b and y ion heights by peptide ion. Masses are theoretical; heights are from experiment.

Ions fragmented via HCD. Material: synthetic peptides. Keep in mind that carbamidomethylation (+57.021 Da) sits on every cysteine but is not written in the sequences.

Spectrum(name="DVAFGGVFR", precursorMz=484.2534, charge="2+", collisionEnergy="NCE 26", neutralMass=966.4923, data={175.119: (2, "y1"), 215.103: (97, "b2"), 268.153: (1, "y5++"), 286.140: (61, "b3"), 322.187: (4, "y2"), 341.687: (10, "y6++"), 377.206: (8, "y7++"), 421.256: (2, "y3"), 426.740: (1, "y8++"), 433.208: (4, "b4"), 478.277: (13, "y4"), 490.230: (1, "b5"), 535.299: (90, "y5"), 547.251: (1, "b6"), 682.367: (64, "y6"), 753.404: (100, "y7")})

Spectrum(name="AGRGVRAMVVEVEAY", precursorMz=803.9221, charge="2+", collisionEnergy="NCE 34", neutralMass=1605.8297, data={182.081: (30, "y1"), 253.118: (13, "y2"), 285.167: (8, "b3"), 400.221: (5, "b8++"), 449.756: (4, "b9++"), 499.290: (14, "b10++"), 563.811: (100, "b11++"), 597.358: (3, "b6"), 613.345: (22, "b12++"), 677.867: (100, "b13++"), 713.385: (32, "b14++"), 1126.615: (8, "b11"), 1322.677: (6, "y12")})

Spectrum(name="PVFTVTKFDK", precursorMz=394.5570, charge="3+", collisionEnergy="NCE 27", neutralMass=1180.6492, data={147.113: (37, "y1"), 197.128: (64, "b2"), 262.140: (23, "y2"), 269.155: (9, "y4++"), 319.679: (22, "y5++"), 344.197: (26, "b3"), 369.213: (11, "y6++"), 409.208: (64, "y3"), 419.737: (25, "y7++"), 445.245: (50, "b4"), 493.271: (100, "y8++"), 518.279: (9, "b9++"), 537.303: (38, "y4"), 542.805: (34, "y9++"), 544.313: (9, "b5"), 638.351: (79, "y5"), 737.419: (53, "y6"), 838.467: (66, "y7"), 985.535: (11, "y8")})

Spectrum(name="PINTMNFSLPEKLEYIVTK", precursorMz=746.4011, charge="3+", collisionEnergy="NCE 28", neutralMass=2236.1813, data={147.113: (13, "y1"), 211.144: (36, "b2"), 248.160: (21, "y2"), 325.187: (22, "b3"), 347.229: (10, "y3"), 426.235: (6, "b4"), 610.350: (37, "y10++"), 666.892: (5, "y11++"), 710.408: (6, "y12++"), 752.419: (6, "y6"), 783.943: (9, "y13++"), 840.964: (19, "y14++"), 906.484: (18, "y15++"), 957.008: (38, "y16++"), 993.598: (6, "y8"), 995.521: (13, "b17++"), 1014.030: (100, "y17++"), 1018.503: (7, "b9"), 1070.572: (20, "y18++"), 1219.693: (45, "y10"), 1332.777: (7, "y11"), 1419.809: (8, "y12")})

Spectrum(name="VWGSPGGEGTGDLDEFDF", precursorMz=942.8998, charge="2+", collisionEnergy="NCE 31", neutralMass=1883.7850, data={166.086: (89, "y1"), 281.113: (100, "y2"), 286.155: (97, "b2"), 343.176: (45, "b3"), 428.182: (18, "y3"), 430.208: (31, "b4"), 584.283: (9, "b6"), 641.304: (8, "b7"), 770.347: (21, "b8"), 785.335: (7, "y6"), 827.368: (9, "b9"), 900.362: (23, "y7"), 928.416: (13, "b10"), 985.437: (5, "b11"), 1100.464: (23, "b12"), 1115.453: (9, "y10"), 1213.548: (6, "b13"), 1328.575: (13, "b14"), 1455.591: (16, "y14"), 1457.618: (13, "b15")})